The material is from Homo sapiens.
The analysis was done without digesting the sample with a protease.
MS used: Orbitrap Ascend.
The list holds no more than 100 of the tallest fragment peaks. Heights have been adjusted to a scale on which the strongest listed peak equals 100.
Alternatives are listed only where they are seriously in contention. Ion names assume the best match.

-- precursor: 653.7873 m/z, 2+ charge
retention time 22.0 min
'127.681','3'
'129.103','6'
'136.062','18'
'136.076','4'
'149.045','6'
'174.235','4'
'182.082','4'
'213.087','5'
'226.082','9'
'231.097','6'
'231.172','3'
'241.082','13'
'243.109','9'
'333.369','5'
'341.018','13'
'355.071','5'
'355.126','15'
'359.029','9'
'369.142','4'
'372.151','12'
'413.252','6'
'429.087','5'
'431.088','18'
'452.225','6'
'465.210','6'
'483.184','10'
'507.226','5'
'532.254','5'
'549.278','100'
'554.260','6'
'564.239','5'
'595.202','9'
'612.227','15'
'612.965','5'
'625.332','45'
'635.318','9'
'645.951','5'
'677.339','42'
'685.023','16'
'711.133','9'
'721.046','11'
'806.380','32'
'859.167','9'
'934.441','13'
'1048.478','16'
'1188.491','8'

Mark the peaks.
182.082 is y_1+ +Y, 452.225 is y_3+ +RN, 549.278 is y_4+ +P, 677.339 is y_5+ +Q, 806.380 is y_6+ +E, 934.441 is y_7+ +Q, 1048.478 is y_8+ +N, 532.254 is y_4-NH3+, 241.082 is b_2-H2O+, 355.126 is b_3-H2O+, 483.184 is b_4-H2O+, 612.227 is b_5-H2O+, 231.097 is a_2+, 243.109 is NQ internal, 372.151 is ENQ internal, 136.076 is Y immonium

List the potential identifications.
{"EENQEQPRNY": "firm"}

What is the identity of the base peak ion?
That's y_4+ at m/z 549.278, in other words the last 4 residues (PRNY), charge 1+.

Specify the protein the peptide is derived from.
SPARC-like protein 1 (SPARCL1, Q14515), residues 161 to 170.